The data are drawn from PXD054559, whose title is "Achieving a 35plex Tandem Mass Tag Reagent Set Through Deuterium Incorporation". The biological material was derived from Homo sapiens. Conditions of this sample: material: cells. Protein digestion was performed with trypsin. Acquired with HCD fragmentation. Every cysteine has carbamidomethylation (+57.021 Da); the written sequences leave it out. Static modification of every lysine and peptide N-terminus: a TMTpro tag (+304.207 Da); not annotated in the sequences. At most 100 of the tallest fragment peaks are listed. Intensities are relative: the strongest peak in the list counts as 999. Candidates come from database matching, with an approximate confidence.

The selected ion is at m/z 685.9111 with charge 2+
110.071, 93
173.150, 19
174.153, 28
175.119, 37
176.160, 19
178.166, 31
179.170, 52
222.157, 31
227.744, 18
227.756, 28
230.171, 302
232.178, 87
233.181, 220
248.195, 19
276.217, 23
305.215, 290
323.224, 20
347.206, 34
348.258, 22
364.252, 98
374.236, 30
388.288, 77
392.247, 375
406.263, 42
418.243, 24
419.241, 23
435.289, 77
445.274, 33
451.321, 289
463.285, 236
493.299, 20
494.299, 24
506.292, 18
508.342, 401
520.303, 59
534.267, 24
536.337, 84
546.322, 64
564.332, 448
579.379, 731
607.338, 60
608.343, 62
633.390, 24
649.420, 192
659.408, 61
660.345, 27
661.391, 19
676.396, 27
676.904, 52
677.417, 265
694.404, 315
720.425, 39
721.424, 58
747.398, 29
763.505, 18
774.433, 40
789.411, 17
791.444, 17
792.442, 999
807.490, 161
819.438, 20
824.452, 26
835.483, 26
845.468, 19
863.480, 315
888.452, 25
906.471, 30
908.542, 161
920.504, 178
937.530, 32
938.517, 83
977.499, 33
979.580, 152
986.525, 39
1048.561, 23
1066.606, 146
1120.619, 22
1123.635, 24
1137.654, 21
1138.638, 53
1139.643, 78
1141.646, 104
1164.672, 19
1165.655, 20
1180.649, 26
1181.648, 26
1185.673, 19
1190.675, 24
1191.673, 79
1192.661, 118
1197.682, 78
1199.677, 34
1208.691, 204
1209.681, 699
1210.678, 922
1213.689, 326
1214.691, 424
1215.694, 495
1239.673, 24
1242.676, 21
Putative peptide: SATLDAGK, 0.99
Molecular formula: C47[13C]14H105N11[15N]4O19 | Precursor error: +1.0 ppm | Explained intensity: 50% | Bonds covered: 7 of 7 | Organism: Homo sapiens
Peak assignments:
305.215 → cleaved tag
364.252 → a1
392.247 → b1
435.289 → a2
445.274 → b2-H2O
451.321 → y1
463.285 → b2
508.342 → y2
536.337 → a3
546.322 → b3-H2O
564.332 → b3
579.379 → y3
649.420 → a4
659.408 → b4-H2O
676.396 → y4-H2O
676.904 → p-H2O 2+
677.417 → b4
694.404 → y4
774.433 → b5-H2O
792.442 → b5
807.490 → y5
835.483 → a6
845.468 → b6-H2O
863.480 → b6
908.542 → y6
920.504 → b7
979.580 → y7